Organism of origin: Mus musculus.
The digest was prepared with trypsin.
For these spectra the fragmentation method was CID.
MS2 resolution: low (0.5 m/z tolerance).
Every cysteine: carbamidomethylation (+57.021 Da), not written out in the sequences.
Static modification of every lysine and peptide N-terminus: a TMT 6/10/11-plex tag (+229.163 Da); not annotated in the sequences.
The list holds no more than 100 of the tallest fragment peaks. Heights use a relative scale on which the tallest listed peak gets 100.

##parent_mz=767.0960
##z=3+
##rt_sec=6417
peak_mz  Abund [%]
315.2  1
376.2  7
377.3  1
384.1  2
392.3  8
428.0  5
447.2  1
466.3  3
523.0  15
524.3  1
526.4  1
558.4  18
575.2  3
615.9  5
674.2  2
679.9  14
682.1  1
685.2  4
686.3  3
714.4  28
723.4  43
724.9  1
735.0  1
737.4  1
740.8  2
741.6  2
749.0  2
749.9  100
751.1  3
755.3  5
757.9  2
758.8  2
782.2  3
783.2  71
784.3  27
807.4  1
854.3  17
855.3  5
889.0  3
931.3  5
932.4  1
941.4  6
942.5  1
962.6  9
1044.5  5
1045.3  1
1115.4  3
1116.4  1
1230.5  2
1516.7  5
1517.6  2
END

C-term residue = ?
Lysine (K).

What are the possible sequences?
NDLIVFLADQSAPYFK (confidence 99%)

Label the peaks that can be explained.
  749.9 b12-H2O^2
  783.2 y4
  723.4 b11^2
  714.4 b11-H2O^2
  558.4 b8^2
  854.3 y5
  523.0 y2 or b7^2
  679.9 b10^2
  962.6 b15^2
  392.3 y4^2
  376.2 y1
  941.4 y6
  931.3 b6
  1044.5 b7
  615.9 b9^2
  1516.7 b12
  685.2 b4
  889.0 b14^2
  1115.4 b8
  1517.6 b12 iso1
  1230.5 b9
  942.5 y6 iso1
  1116.4 b8 iso1
  932.4 b6 iso1
  1045.3 b7 iso1
  377.3 y1 iso1

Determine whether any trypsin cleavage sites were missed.
No, none.